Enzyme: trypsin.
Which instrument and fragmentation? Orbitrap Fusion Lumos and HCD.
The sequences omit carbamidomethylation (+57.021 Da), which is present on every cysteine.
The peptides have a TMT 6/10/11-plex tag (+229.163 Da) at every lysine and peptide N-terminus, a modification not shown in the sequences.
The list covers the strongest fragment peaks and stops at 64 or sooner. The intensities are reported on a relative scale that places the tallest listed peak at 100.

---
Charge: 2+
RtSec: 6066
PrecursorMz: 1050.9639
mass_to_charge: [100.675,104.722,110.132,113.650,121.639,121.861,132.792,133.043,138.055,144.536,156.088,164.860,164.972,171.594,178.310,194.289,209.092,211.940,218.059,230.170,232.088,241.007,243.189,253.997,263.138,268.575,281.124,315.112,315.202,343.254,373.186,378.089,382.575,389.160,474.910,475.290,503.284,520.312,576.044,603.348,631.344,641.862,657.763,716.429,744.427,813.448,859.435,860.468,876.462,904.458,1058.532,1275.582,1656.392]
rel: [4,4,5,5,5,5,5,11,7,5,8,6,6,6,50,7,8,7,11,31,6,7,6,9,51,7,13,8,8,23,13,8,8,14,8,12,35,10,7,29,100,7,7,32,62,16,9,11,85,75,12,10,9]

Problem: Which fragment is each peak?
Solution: 263.14 (y(2) +PF) | 343.25 (b(1) +L) | 503.28 (b(2) +C) | 631.34 (b(3) +Q) | 744.43 (b(4) +L) | 904.46 (b(5) +C) | 1058.53 (b(7) +PG) | 1275.58 (b(9) +CG) | 373.19 (y(3)-18) | 475.29 (a(2)) | 603.35 (a(3)) | 716.43 (a(4)) | 876.46 (a(5)) | 218.06 (GC internal) | 315.11 (CPG internal) | 378.09 (CGC internal) | 133.04 (imm(C(cam))) | 230.17 (tag ion)

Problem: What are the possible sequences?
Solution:
1) LCQLCPGCGCSSTQPF - 99%

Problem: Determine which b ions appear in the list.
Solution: b1, b2, b3, b4, b5, b7 and b9.

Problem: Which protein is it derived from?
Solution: Serotransferrin (Tf, Q921I1), residues 189 to 204; it is shared, with other genes numbering 1.